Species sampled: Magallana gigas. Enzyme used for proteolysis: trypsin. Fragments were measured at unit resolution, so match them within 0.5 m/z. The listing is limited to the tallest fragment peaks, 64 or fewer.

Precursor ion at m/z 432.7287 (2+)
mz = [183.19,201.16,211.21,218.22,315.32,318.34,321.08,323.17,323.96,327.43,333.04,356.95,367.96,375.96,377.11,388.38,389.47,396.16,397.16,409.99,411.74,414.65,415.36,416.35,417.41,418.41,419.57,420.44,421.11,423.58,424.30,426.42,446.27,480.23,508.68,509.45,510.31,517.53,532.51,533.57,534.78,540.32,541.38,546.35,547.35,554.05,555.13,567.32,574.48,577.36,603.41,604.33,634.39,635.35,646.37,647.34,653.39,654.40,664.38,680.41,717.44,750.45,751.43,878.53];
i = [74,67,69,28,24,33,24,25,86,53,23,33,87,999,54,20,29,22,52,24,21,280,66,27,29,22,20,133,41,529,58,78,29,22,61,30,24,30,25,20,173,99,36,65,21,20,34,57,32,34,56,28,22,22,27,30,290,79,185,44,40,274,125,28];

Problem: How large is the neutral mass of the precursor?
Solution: 863.443 Da, found by subtracting 1.00728 from the m/z and multiplying the difference by 2.

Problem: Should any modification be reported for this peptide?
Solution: No modifications to list.

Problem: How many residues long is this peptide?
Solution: It contains 8 residues.

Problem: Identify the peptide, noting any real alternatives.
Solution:
  LSSMLDAK (prob. 99%)

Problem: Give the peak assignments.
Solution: 183.19 (b(2)-H2O) | 218.22 (y(2)) | 323.96 (y(6)-H2O++) | 375.96 (y(7)++) | 423.58 (prec-H2O++) | 446.27 (y(4)) | 577.36 (y(5)) | 646.37 (y(6)-H2O) | 664.38 (y(6))

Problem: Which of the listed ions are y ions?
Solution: y2, y4, y5, y6 and y7.

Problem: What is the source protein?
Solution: Metabotropic glutamate receptor 3 (CGI_10001665, K1RWX7), residues 1735 to 1742; it is shared, with other genes numbering 1.